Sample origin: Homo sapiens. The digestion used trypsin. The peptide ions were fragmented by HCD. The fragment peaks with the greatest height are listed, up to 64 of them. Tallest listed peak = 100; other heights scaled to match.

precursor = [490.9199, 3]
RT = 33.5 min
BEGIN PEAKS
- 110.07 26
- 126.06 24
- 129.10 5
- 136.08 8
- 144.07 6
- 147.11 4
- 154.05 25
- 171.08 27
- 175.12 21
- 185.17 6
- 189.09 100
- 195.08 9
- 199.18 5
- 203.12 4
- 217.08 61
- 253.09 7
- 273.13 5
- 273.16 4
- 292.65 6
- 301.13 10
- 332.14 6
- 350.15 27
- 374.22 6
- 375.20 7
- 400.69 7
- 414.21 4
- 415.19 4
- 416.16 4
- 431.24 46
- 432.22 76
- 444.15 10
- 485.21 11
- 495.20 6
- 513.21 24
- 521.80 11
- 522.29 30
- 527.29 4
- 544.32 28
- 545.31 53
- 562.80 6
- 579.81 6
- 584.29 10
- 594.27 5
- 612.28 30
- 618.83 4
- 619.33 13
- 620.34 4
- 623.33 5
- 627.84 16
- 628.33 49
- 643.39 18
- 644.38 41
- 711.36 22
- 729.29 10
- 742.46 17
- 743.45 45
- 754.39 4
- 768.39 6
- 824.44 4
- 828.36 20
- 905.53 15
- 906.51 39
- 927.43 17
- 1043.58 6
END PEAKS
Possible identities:
1. SEPDHYVVIGAQR, probability 0.99
PTMs: none
Elemental formula: C64H99N19O21
From protein: Transferrin receptor protein 2 (TFR2, Q9UP52)
Residues: 421-433
Organism: Homo sapiens
Peaks accounted for:
BEGIN PEAKS
- 110.07 26 [immonium H]
- 126.06 24 [none]
- 129.10 5 [none]
- 136.08 8 [immonium Y]
- 144.07 6 [none]
- 147.11 4 [none]
- 154.05 25 [none]
- 171.08 27 [none]
- 175.12 21 [y(1)]
- 185.17 6 [none]
- 189.09 100 [a(2)]
- 195.08 9 [none]
- 199.18 5 [none]
- 203.12 4 [none]
- 217.08 61 [b(2)]
- 253.09 7 [none]
- 273.13 5 [none]
- 273.16 4 [none]
- 292.65 6 [none]
- 301.13 10 [none]
- 332.14 6 [none]
- 350.15 27 [int. PDH]
- 374.22 6 [y(3)]
- 375.20 7 [none]
- 400.69 7 [none]
- 414.21 4 [y(4)-NH3]
- 415.19 4 [none]
- 416.16 4 [none]
- 431.24 46 [y(4)]
- 432.22 76 [none]
- 444.15 10 [none]
- 485.21 11 [none]
- 495.20 6 [none]
- 513.21 24 [int. PDHY]
- 521.80 11 [y(9)++]
- 522.29 30 [none]
- 527.29 4 [none]
- 544.32 28 [y(5)]
- 545.31 53 [none]
- 562.80 6 [none]
- 579.81 6 [none]
- 584.29 10 [none]
- 594.27 5 [none]
- 612.28 30 [int. PDHYV]
- 618.83 4 [y(11)-H2O++]
- 619.33 13 [y(11)-NH3++]
- 620.34 4 [none]
- 623.33 5 [none]
- 627.84 16 [y(11)++]
- 628.33 49 [none]
- 643.39 18 [y(6)]
- 644.38 41 [none]
- 711.36 22 [int. PDHYVV]
- 729.29 10 [b(6)]
- 742.46 17 [y(7)]
- 743.45 45 [none]
- 754.39 4 [none]
- 768.39 6 [none]
- 824.44 4 [none]
- 828.36 20 [b(7)]
- 905.53 15 [y(8)]
- 906.51 39 [none]
- 927.43 17 [b(8)]
- 1043.58 6 [none]
END PEAKS